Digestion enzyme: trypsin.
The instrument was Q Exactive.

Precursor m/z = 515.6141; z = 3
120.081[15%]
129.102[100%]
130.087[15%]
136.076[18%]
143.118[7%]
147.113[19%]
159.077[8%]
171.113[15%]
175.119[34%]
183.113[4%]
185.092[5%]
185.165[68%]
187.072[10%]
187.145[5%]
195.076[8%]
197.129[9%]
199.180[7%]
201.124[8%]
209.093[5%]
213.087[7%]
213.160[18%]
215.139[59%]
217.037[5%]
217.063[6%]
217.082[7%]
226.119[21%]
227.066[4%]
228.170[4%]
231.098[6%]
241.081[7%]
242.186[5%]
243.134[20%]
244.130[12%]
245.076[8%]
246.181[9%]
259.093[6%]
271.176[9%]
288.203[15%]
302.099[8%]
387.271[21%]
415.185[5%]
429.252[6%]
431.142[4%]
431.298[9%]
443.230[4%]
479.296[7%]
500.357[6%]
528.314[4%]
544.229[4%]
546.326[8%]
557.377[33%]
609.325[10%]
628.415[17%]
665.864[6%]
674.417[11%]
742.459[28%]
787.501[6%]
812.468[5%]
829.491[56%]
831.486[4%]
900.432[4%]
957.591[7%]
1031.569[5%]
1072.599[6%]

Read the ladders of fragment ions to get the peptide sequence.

The precursor at m/z 515.6141, charge 3+, has a neutral mass of 1543.820 Da.

For the y series, read from the C-terminus and start from water plus a proton (19.018):
y1 175.119: +156.101 = R
y2 288.203: +113.084 = L/I
y3 387.271: +99.068 = V
y4 500.357: +113.086 = L/I
y5 557.377: +57.020 = G
y6 628.415: +71.038 = A
y7 742.459: +114.044 = N
y8 829.491: +87.032 = S
y9 957.591: +128.100 = K
Remaining mass between the last y ion and MH+: 587.24 = an unresolved gap

Reading, N- to C-terminus: (587.24 Da)KSNAGLVLR (unresolved stretches are given as masses). Leu and Ile weigh the same, so both are written L.

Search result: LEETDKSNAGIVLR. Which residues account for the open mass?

The gap of 587.24 is LEETD, calculated 587.244.
Its calculated mass is 1543.821 Da, and the precursor gives 1543.820.

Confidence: 0.99
Fragment matches:
y1 175.119
y2 288.203
y3 387.271
y4 500.357
y5 557.377
y6 628.415
y7 742.459
y8 829.491
y9 957.591
y9(2+) 479.296
b2 243.134
y2-NH3 271.176
y8-NH3 812.468
a2 215.139